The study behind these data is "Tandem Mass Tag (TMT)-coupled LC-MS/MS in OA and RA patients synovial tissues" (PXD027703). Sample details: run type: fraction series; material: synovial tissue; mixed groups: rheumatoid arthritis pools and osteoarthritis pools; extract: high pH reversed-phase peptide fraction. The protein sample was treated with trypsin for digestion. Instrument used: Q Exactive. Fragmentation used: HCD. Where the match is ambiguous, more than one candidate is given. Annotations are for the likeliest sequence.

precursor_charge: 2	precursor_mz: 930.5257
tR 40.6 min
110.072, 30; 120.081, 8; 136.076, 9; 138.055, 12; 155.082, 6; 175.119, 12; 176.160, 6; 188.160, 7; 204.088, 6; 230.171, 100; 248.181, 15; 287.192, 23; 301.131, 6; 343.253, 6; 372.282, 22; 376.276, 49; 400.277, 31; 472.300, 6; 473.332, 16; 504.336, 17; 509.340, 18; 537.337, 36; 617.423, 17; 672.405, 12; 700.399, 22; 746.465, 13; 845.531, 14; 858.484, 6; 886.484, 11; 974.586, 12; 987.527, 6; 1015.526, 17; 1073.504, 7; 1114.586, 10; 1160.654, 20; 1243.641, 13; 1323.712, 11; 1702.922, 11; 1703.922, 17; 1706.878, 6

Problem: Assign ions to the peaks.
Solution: 110.072 -> imm. H, 136.076 -> imm. Y, 230.171 -> cleaved tag, 287.192 -> b1, 301.131 -> internal HY, 372.282 -> a2, 376.276 -> y1, 400.277 -> b2, 504.336 -> y2, 509.340 -> a3, 537.337 -> b3, 617.423 -> y3, 672.405 -> a4, 700.399 -> b4, 746.465 -> y4, 845.531 -> y5, 858.484 -> a5, 886.484 -> b5, 974.586 -> y6, 987.527 -> a6, 1015.526 -> b6, 1114.586 -> b7, 1160.654 -> y7, 1243.641 -> b8, 1323.712 -> y8

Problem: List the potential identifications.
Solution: [TMT6plex]-GIHYWEVELQK[TMT6plex]
Estimated probability: 99%

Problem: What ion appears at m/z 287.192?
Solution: The m/z 287.192 peak is b1, meaning the first residue (G), charge 1+.

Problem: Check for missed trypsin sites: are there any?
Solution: None were missed.

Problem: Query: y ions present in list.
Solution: y1, y2, y3, y4, y5, y6, y7 and y8.

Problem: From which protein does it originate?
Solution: E3 ubiquitin/ISG15 ligase TRIM25 (TRIM25, Q14258), residues 510 to 520.